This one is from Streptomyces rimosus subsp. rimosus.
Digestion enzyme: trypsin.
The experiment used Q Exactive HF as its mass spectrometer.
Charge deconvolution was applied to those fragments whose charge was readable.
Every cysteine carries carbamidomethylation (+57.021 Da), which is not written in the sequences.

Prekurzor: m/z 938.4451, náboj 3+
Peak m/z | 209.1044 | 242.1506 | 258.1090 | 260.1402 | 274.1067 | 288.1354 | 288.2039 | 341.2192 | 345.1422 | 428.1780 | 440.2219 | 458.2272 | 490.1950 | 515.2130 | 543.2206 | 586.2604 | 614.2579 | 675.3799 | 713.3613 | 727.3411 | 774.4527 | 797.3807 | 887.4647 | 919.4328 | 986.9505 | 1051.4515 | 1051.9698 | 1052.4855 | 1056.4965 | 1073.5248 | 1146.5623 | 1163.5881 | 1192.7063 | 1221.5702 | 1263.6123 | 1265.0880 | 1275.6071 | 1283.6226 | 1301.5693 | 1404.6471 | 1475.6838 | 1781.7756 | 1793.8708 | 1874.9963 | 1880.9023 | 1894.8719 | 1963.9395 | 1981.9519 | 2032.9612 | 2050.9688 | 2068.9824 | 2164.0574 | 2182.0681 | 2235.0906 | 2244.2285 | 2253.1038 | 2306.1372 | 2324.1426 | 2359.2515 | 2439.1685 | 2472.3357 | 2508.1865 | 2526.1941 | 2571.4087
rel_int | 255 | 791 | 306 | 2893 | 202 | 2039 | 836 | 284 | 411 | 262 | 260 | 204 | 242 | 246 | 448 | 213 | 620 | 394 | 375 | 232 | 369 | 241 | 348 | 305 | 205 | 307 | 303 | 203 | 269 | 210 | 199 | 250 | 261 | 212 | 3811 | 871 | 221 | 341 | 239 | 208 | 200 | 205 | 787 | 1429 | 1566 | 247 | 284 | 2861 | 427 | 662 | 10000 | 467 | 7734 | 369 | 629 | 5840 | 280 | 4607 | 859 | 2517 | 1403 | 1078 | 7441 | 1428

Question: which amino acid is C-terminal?
Residue: arginine (R).

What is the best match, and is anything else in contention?
TWSDAALSTSSLTAEEFEANREELR (high, 99%)

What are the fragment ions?
y2 at 288.2039; y7 at 887.4647; y9 at 1163.5881; y13^2 at 797.3807; y15 at 1793.8708; y16 at 1880.9023; y17 at 1981.9519; y18 at 2068.9824; y19 at 2182.0681; y20 at 2253.1038; y21 at 2324.1426; y22 at 2439.1685; y23 at 2526.1941; y23^2 at 1263.6123; b2 at 288.1354; b4 at 490.1950; y9-NH3 at 1146.5623; y10-NH3 at 1275.6071; y11-NH3 at 1404.6471; y12-NH3 at 1475.6838; y17-H2O at 1963.9395; y18-H2O at 2050.9688; y19-H2O at 2164.0574; y20-H2O at 2235.0906; y21-H2O at 2306.1372; y23-H2O at 2508.1865; b5-H2O at 543.2206; b6-H2O at 614.2579; b7-H2O at 727.3411; a2 at 260.1402; internal-DAA at 258.1090; internal-SDAA at 345.1422

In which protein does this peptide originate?
Cytochrome P450 107B1 (SRIMR7_06080, A0ABY3YZL4), residues 165 to 189.

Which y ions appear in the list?
y2, y7, y9, y13, y15, y16, y17, y18, y19, y20, y21, y22 and y23.